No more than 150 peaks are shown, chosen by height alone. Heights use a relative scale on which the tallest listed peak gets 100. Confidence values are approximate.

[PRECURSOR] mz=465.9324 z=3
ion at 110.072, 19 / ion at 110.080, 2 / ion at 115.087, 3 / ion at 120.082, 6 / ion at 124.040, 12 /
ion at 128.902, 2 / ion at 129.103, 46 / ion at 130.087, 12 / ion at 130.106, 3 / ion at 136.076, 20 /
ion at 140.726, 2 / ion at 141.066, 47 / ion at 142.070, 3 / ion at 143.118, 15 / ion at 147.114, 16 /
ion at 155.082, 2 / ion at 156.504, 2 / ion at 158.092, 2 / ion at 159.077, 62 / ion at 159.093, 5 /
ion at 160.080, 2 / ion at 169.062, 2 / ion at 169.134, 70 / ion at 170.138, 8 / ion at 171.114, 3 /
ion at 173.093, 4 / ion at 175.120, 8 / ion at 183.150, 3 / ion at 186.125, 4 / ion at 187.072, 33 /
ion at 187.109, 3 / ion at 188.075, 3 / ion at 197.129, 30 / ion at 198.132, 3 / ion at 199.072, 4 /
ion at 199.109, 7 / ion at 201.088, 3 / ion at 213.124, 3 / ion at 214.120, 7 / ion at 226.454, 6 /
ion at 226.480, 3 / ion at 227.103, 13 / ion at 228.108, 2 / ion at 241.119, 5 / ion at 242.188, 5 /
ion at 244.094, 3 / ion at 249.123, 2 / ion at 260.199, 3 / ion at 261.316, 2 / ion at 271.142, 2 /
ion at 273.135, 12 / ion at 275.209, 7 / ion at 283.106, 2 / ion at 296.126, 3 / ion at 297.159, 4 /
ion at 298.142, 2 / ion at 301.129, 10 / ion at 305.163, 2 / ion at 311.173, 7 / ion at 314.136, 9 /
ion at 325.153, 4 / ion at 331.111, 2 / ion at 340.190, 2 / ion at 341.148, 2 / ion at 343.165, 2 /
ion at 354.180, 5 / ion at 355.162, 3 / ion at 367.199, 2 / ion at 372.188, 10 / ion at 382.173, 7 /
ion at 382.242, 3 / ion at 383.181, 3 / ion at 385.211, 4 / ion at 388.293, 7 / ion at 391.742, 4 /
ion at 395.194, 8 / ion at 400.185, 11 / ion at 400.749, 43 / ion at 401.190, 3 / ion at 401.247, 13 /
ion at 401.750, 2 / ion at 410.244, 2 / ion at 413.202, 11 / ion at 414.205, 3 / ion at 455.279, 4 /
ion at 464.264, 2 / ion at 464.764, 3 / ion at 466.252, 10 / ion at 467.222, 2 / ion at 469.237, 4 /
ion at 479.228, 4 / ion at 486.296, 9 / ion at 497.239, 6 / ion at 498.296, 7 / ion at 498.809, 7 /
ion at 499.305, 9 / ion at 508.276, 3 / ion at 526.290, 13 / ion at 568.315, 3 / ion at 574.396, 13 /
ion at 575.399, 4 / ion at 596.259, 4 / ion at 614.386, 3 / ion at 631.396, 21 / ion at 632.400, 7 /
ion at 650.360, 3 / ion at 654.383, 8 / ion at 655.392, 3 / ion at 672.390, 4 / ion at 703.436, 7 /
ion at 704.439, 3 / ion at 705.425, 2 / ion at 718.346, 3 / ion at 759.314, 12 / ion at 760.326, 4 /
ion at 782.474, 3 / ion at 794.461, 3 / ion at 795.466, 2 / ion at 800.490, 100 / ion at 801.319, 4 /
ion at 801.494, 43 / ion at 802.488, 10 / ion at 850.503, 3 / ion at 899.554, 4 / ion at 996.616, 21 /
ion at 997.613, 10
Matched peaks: [(800.49, "y(7)"), (159.08, "a(2)"), (129.10, "y(1)-H2O"), (400.75, "y(7)²⁺"), (801.49, "y(7) isotope"), (187.07, "b(2)"), (996.62, "y(9)"), (147.11, "y(1)"), (526.29, "PESVL internal"), (574.40, "y(5)"), (401.25, "y(7)²⁺ isotope"), (130.09, "y(1)-NH3"), (413.20, "VPES internal"), (400.19, "b(5)"), (997.61, "y(9) isotope"), (372.19, "a(5)"), (314.14, "PES internal"), (654.38, "PESVLK internal"), (388.29, "y(3)"), (703.44, "y(6)"), (214.12, "GGV internal"), (275.21, "y(2)"), (311.17, "GGVP internal"), (382.17, "b(5)-H2O"), (498.81, "y(9)²⁺"), (497.24, "b(6)"), (391.74, "y(7)-H2O²⁺"), (479.23, "b(6)-H2O"), (899.55, "y(8)"), (575.40, "y(5) isotope"), (244.09, "b(3)"), (704.44, "y(6) isotope"), (188.08, "b(2) isotope"), (130.11, "y(1)-H2O isotope"), (414.21, "VPES internal isotope"), (401.19, "b(5) isotope"), (296.13, "PES-H2O internal"), (655.39, "PESVLK internal isotope"), (383.18, "b(5)-H2O isotope"), (782.47, "y(7)-H2O"), (283.11, "b(4)-H2O"), (343.17, "EGGV internal"), (169.06, "b(2)-H2O"), (401.75, "y(7)²⁺ 2nd isotope"), (160.08, "a(2) isotope")]
Sequences that fit:
1) GEGGVPVPESVLKK 99%
Modifications: none
Formula: C62H106N16O20
Calculated monoisotopic mass: 1394.7769 Da
Matched intensity: 52%
Bond coverage: 10 of 13
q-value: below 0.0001
Measured neutral mass: 1394.775 Da
Order not shown by the fragments: G1-E2, G4-V5, S10-V11

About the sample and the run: Enzyme: trypsin. Peptide fragmentation: HCD.